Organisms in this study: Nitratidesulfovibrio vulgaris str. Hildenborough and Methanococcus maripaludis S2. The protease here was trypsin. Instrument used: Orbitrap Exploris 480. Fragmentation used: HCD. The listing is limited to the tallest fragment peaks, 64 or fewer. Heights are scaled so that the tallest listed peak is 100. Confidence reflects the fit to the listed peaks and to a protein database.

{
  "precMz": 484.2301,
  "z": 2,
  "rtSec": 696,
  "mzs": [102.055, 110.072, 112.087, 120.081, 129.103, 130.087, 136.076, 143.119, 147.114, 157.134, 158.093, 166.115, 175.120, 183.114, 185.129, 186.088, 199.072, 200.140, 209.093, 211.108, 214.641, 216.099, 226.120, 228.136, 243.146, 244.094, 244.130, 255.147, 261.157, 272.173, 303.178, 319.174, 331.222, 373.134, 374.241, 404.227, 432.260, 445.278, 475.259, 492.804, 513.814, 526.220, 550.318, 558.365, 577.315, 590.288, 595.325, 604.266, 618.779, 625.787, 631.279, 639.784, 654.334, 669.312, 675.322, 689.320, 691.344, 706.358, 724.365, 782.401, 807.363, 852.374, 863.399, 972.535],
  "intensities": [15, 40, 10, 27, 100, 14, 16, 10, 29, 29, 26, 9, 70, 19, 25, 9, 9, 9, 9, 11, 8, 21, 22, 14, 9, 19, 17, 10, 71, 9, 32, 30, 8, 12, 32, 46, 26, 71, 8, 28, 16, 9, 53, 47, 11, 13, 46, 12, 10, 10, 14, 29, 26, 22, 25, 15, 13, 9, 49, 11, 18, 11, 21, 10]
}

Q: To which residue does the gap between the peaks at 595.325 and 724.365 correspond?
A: The step is 129.040; glutamate (E) has residue mass 129.043 and matches it.

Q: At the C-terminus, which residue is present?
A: Arginine, R.

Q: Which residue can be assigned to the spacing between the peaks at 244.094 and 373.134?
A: With a residue mass of 129.043, glutamate (E) matches the gap of 129.040.

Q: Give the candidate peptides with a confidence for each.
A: NEEYISGR
How sure: 0.99
Competing matches: none found

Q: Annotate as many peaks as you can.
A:
y1 175.12
y3 319.17
y4 432.26
y5 595.33
y6 724.37
b2 244.09
b3 373.13
y1-17 158.09
y5-18 577.32
y6-18 706.36
b5-18 631.28
a2 216.10
imm(E) 102.06
imm(R-17) 112.09
imm(Y) 136.08

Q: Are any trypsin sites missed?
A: No missed sites.

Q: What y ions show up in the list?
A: y1, y3, y4, y5 and y6.

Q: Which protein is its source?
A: histidine kinase (DVU_1958, Q72AN4, Nitratidesulfovibrio vulgaris), residues 561 to 568.

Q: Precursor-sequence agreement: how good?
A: m/z (calc) = 484.2276; error = +5.1 ppm.